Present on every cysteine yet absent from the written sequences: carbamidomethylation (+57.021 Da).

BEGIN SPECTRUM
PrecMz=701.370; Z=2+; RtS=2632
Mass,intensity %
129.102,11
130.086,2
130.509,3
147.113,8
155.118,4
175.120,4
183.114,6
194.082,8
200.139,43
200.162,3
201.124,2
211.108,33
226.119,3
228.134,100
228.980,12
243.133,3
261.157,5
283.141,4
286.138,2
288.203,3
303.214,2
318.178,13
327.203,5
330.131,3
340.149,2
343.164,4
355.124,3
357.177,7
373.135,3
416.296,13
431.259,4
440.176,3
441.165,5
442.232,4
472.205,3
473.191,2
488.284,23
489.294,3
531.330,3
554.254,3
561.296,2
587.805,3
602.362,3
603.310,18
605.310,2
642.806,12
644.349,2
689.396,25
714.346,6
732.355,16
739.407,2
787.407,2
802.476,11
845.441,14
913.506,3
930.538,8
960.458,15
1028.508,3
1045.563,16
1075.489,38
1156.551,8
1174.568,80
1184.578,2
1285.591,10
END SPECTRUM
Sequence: NLEDQISADLRK 0.99
Molecular formula: C58H100N18O22 | Monoisotopic mass: 1400.7260 Da | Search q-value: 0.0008 | Residues the ladder does not order: none
Annotated peaks: 228.134 is b2, 200.139 is a2, 211.108 is b2-17, 689.396 is y6, 1045.563 is y9, 416.296 is y3, 802.476 is y7, 129.102 is y1-18, 930.538 is y8, 147.113 is y1, 357.177 is b3, 183.114 is IS-18 internal, 373.135 is EDQ internal, 243.133 is LE internal, 472.205 is b4, 587.805 is y10^2, 913.506 is y8-17, 531.330 is y4, 355.124 is EDQ-18 internal, 602.362 is y5, 644.349 is y11^2, 130.086 is y1-17, 201.124 is IS internal, 340.149 is b3-17, 303.214 is y2

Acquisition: Sample conditions: organism: Metallosphaera javensis and Candidatus Micrarchaeota ARM-1; material: whole cells; treatment: co-culture with symbiont ARM-1. The peptides result from digestion with trypsin. Fragmentation was carried out by HCD, with Orbitrap Exploris 480 as the instrument.